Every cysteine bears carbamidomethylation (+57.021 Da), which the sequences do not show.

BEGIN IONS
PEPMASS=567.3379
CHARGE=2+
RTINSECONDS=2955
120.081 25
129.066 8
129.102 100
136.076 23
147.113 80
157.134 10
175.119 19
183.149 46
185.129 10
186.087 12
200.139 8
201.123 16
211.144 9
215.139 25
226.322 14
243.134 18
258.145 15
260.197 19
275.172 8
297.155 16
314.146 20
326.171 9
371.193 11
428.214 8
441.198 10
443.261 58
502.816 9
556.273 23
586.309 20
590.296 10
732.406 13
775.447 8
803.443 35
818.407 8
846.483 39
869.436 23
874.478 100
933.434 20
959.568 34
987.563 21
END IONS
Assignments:
y1-H2O	129.102
b8	874.478
y1	147.113
a8	846.483
b7	803.443
a9	959.568
a2	215.139
imm Y	136.076
b9	987.563
y2	260.197
b2	243.134
b6	732.406
y9²⁺	502.816
a7	775.447
Match: ELRGYLAAIK
Assignment confidence: very strong
Other contenders: none
Chemical formula: C52H88N14O14
Calculated monoisotopic mass: 1132.6604 Da
Precursor error: +0.7 ppm
Matched intensity: 54%
Bonds covered: 6 of 9
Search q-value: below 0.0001
Measured neutral mass: 1132.661 Da
Probably co-isolated: LEQGQPIDDLM(+15.99)PAQK (3+, m/z 566.95): y2 275.172, b3 371.193, b4 428.214, y4 443.261, b5 556.273, y5 590.296, y7 818.407, y8 933.434

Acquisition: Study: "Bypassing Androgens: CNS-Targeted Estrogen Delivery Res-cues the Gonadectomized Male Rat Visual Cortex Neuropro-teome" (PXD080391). Species sampled: Rattus norvegicus. Conditions of this sample: strain: Brown Norway; material: visual cortex. Enzyme used for proteolysis: trypsin. Spectra from Orbitrap Exploris 480.